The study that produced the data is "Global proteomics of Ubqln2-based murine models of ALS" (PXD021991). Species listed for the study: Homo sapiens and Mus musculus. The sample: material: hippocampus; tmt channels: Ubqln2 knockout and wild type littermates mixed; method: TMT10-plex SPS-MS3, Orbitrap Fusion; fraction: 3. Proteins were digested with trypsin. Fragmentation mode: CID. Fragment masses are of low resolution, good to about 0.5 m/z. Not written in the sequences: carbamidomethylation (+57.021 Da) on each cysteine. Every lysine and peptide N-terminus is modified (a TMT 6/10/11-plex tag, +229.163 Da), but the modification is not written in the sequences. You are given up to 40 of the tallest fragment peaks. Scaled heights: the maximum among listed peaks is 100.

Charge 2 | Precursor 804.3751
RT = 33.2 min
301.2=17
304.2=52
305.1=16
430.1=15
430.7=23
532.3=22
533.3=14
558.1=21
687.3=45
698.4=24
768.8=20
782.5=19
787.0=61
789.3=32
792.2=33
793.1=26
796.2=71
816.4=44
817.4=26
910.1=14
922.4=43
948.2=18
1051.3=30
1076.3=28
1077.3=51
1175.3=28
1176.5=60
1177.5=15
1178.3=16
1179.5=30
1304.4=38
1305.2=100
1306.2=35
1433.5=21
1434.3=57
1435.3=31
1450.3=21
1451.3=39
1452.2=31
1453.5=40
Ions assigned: y2 304.2, y4 532.3, y6 792.2, y9 1178.3, b1 301.2, b2 430.1, b3 558.1, b4 687.3, b5 816.4, b7 1076.3, b8 1175.3, b9 1304.4, b10 1433.5, precursor-NH3²⁺ 796.2, b5+i 817.4
Peptide: AEQEEMEVEER
Assignment confidence: 99%
Modified residues: only the fixed ones
Chemical formula: C62[13C]4H107N16[15N]O27S
Calculated mass: 1606.7348 Da
Error: +0.6 ppm
Backbone bonds with an ion: 9 of 10
Order not shown by the fragments: M6-E7